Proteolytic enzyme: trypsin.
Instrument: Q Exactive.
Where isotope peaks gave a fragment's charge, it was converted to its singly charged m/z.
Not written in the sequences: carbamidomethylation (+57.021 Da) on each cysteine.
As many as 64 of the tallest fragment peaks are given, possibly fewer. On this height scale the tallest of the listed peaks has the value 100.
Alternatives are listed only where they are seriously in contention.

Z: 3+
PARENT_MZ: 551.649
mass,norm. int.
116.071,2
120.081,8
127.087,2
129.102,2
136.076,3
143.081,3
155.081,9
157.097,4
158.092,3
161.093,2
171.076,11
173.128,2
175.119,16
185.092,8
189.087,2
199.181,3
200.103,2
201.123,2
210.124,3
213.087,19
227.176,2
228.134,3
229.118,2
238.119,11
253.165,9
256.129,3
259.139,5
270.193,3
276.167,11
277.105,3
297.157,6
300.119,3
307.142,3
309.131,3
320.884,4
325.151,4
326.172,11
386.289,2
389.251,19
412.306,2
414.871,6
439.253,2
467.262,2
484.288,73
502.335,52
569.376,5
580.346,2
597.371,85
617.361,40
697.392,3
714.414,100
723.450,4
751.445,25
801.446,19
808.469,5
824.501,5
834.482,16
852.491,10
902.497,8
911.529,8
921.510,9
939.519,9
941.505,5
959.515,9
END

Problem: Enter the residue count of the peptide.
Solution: Residue count: 15.

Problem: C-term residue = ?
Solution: Arginine, i.e. R.

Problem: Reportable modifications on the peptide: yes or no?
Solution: Modifications to report: none.

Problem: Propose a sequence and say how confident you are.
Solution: LRVDLPGTSPDLITR (0.99)

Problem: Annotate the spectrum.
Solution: 714.414: y(6), 597.371: b(5), 484.288: b(4), 502.335: y(4), 617.361: y(5), 751.445: b(7), 801.446: y(7), 213.087: int(PD), 389.251: y(3), 175.119: y(1), 834.482: b(8)-18, 276.167: y(2), 238.119: int(PGT-18), 326.172: int(DLP), 171.076: int(TS-18), 852.491: b(8), 155.081: int(PG), 253.165: b(2)-17, 939.519: b(9), 959.515: y(9), 921.510: b(9)-18, 185.092: int(SP), 911.529: a(9), 902.497: y(8), 941.505: y(9)-18, 259.139: y(2)-17, 569.376: a(5), 824.501: a(8), 157.097: int(SP-28), 723.450: a(7), 158.092: y(1)-17, 300.119: int(SPD), 697.392: y(6)-17, 270.193: b(2), 199.181: int(LI-28), 256.129: int(PGT), 161.093: int(TS-28), 127.087: b(2)-17^2+, 201.123: int(DL-28), 580.346: b(5)-17, 467.262: b(4)-17, 229.118: int(DL), 439.253: int(PDLI), 227.176: int(LI), 189.087: int(TS)

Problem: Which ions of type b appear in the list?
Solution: b2, b4, b5, b7, b8 and b9.

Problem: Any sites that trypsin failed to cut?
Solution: It contains 1, located after R2.

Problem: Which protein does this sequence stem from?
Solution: ATP-dependent zinc metalloprotease FtsH (ftsH, Q31PP7), residues 86 to 100.

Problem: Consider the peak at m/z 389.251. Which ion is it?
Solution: mz=389.251; ion=y(3); description=the last 3 residues (ITR), charge 1+